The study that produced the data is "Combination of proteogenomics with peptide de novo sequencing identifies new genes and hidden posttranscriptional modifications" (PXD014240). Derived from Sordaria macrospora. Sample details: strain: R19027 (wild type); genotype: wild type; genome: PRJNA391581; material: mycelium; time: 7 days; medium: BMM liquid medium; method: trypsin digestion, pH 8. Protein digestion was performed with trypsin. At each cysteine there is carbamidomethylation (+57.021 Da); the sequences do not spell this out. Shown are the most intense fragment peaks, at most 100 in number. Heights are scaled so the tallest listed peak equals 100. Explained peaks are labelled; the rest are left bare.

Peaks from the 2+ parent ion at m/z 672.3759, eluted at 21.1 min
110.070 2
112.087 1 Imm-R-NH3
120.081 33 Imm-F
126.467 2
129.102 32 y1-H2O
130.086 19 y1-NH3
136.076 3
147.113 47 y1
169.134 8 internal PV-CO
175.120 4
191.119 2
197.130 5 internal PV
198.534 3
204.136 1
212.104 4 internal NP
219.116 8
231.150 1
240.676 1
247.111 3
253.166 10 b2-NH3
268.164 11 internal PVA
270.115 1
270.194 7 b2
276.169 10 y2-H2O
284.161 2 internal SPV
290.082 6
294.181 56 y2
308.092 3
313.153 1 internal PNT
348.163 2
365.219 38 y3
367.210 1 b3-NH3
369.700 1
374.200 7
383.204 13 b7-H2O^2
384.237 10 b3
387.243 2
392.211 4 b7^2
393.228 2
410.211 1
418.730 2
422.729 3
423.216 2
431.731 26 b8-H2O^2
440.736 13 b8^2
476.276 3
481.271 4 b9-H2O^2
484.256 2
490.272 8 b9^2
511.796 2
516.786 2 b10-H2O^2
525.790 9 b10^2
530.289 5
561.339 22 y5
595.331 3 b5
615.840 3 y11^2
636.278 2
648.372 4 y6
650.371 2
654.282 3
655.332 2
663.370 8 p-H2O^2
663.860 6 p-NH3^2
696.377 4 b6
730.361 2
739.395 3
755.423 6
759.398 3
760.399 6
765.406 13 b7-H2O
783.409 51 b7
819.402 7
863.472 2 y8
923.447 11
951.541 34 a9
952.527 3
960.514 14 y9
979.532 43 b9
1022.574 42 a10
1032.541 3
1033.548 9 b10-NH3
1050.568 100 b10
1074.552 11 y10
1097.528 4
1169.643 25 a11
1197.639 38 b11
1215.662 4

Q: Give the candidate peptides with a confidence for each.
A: IRNPNTSPVAFK
Certainty: near certain
Runners-up: none found

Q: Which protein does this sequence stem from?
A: MSP domain-containing protein (SMACR_05523, A0A8S9A087), residues 26 to 37.

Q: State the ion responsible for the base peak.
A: It is b10 at m/z 1050.568: the first 10 residues (IRNPNTSPVA), charge 1+.